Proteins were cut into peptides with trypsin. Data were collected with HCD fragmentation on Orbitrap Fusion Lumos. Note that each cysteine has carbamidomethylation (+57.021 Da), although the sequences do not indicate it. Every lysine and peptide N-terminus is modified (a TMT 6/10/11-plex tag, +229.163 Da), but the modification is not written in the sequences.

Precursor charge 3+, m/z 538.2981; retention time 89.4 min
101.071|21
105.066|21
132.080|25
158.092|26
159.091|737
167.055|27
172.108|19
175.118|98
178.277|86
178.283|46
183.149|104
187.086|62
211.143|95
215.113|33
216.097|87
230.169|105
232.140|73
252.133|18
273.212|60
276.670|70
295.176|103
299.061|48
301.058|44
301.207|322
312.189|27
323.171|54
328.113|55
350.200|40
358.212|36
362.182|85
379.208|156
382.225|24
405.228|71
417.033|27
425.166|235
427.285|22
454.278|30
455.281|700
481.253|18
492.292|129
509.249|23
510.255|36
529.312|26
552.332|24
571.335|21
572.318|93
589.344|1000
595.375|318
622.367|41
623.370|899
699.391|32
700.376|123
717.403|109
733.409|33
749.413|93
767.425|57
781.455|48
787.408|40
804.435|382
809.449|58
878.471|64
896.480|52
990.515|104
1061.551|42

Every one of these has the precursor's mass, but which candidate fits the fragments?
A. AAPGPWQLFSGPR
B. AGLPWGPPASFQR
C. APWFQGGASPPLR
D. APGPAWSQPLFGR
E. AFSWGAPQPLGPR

Candidate D. For the b and y ions, the match counts are 6 for A, 2 for B, 2 for C, 16 for D and 2 for E.

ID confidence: very high, 99%
Peak labels: {"101.07": "Imm-Q", "158.09": "y1-NH3", "159.09": "Imm-W", "175.12": "y1", "183.15": "internal PL-CO", "211.14": "internal PL", "215.11": "y2-NH3", "216.10": "internal SQ", "230.17": "intact tag", "232.14": "y2", "252.13": "internal PGP", "273.21": "a1", "295.18": "y5++", "301.21": "b1", "323.17": "internal PGPA", "358.21": "internal PLF", "362.18": "y3-NH3", "379.21": "y3", "427.29": "a3", "455.28": "b3", "492.29": "y4", "509.25": "internal PGPAW", "552.33": "b4", "572.32": "y5-NH3", "589.34": "y5", "595.38": "a5", "623.37": "b5", "700.38": "y6-NH3", "717.40": "y6", "781.46": "a6", "787.41": "y7-NH3", "804.44": "y7", "809.45": "b6", "878.47": "b7-H2O", "896.48": "b7", "990.52": "y8", "1061.55": "y9"}